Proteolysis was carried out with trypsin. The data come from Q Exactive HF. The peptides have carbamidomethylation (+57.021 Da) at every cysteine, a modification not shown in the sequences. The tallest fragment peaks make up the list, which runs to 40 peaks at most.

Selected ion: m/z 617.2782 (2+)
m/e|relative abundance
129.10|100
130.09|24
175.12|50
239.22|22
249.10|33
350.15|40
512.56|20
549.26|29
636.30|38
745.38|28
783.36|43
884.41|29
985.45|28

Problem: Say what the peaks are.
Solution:
y1 175.12
b2 249.10
b3 350.15
y5 549.26
y6 636.30
y7 783.36
y8 884.41

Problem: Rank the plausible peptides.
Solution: [-17.0265]-QHTTFSAESSR (confidence 99%)

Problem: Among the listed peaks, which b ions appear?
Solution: b2 and b3.

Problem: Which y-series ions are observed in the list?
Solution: y1, y5, y6, y7 and y8.